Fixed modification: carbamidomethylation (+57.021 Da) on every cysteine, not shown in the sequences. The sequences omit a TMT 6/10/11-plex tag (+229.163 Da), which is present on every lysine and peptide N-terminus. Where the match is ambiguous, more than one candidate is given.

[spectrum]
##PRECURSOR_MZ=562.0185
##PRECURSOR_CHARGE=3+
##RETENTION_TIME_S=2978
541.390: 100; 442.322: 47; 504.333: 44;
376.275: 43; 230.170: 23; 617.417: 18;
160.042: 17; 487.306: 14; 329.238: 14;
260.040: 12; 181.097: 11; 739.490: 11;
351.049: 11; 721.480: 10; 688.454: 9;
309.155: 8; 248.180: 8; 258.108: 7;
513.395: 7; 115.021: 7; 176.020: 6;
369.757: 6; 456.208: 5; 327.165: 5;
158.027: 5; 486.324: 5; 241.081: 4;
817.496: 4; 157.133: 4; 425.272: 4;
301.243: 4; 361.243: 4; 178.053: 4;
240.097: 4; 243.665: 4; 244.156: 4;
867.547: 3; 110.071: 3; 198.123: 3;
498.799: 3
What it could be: {"VLVPTQEAIQK": "99%"}
Modifications: only the fixed ones
Elemental formula: C71[13C]8H136N16[15N]2O21
Calculated mass: 1683.0337 Da
Precursor mass error: +0.0 ppm
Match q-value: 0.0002
Precursor neutral mass: 1683.034 Da
Stretches of unproven order: P4-T5
Peak assignments: intact tag = 230.170, QE-18 internal = 240.097, y2-17(2+) = 244.156, QE internal = 258.108, a1 = 301.243, PTQ-18 internal = 309.155, PTQ internal = 327.165, b1 = 329.238, y1 = 376.275, b2 = 442.322, PTQE internal = 456.208, y2-18 = 486.324, y2-17 = 487.306, y2 = 504.333, a3 = 513.395, b3 = 541.390, y3 = 617.417, y4 = 688.454, b5-18 = 721.480, b5 = 739.490, y5 = 817.496, b6 = 867.547

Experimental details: The peptides result from digestion with trypsin.